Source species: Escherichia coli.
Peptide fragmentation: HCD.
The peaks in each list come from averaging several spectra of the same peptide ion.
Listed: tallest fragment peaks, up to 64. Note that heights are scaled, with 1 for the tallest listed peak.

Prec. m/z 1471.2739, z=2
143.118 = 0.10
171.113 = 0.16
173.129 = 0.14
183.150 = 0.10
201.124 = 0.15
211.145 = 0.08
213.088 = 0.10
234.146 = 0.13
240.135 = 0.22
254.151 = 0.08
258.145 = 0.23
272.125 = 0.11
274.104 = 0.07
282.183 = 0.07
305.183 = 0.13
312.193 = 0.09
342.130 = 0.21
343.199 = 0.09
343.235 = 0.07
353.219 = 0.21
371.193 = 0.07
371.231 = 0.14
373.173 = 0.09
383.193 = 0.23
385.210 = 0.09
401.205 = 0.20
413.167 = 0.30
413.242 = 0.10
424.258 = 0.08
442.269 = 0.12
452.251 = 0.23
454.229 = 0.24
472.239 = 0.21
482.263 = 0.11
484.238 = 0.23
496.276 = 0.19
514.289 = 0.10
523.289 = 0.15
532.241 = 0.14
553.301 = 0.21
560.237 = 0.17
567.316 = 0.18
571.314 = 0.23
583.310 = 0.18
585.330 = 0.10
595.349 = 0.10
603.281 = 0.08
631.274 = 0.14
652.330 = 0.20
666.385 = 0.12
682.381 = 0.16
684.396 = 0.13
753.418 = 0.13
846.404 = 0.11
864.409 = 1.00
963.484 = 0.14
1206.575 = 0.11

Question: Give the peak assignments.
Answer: 234.146: y2, 305.183: y3, 452.251: y4, 523.289: y5, 652.330: y6, 864.409: y8, 963.484: y9, 1206.575: y11, 171.113: b2, 258.145: b3, 371.231: b4, 442.269: b5, 571.314: b6, 684.396: b7, 846.404: y8-H2O, 240.135: b3-H2O, 353.219: b4-H2O, 424.258: b5-H2O, 553.301: b6-H2O, 666.385: b7-H2O, 143.118: a2, 343.235: a4, 173.129: int. SI-CO, 183.150: int. PI-CO, 201.124: int. SI, 211.145: int. PI, 213.088: int. PD, 272.125: int. GDV, 274.104: int. TGD, 312.193: int. PIT, 342.130: int. PDE, 371.193: int. GDVV, 373.173: int. TGDV, 385.210: int. DVVA, 401.205: int. SIAE, 413.167: int. PDEA, 413.242: int. AELV, 484.238: int. PITGD, 560.237: int. PDEAF, 583.310: int. PITGDV, 631.274: int. PDEAFA

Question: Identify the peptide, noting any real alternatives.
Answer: AVSIAELVSPITGDVVALDQVPDEAFASK, confident, 99%

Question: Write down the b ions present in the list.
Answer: b2, b3, b4, b5, b6 and b7.

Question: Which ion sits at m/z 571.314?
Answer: The peak at m/z 571.314 is assigned to b6, which represents the first 6 residues (AVSIAE), charge 1+.